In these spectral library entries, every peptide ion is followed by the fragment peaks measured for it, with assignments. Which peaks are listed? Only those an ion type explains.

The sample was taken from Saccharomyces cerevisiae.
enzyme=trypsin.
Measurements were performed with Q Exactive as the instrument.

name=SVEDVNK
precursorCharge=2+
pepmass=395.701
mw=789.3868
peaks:
mz=60.045 int=43 [a1]
mz=72.081 int=366 [imm. V]
mz=84.045 int=121 [imm. E-H2O]
mz=84.081 int=200 [imm. K-NH3]
mz=87.056 int=79 [imm. N]
mz=88.040 int=42 [imm. D]
mz=102.055 int=41 [imm. E]
mz=129.102 int=288 [y1-H2O]
mz=130.086 int=77 [y1-NH3]
mz=147.112 int=126 [y1]
mz=159.113 int=1000 [a2]
mz=187.107 int=203 [b2]
mz=244.129 int=32 [y2-NH3]
mz=261.154 int=168 [y2]
mz=360.223 int=95 [y3]
mz=475.251 int=33 [y4]
mz=586.281 int=94 [y5-H2O]
mz=604.291 int=280 [y5]
END
Confidence: high

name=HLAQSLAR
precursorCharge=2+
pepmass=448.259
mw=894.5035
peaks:
mz=84.045 int=80 [imm. Q-NH3]
mz=86.097 int=231 [imm. L/I]
mz=110.071 int=1000 [imm. H]
mz=112.087 int=29 [imm. R-NH3]
mz=175.119 int=194 [y1]
mz=223.155 int=659 [a2]
mz=251.149 int=470 [b2]
mz=304.175 int=88 [b3-H2O]
mz=322.188 int=24 [b3]
mz=446.271 int=64 [y4]
mz=574.328 int=117 [y5]
mz=628.342 int=30 [y6-NH3]
mz=645.365 int=804 [y6]
mz=758.448 int=350 [y7]
END
Confidence: high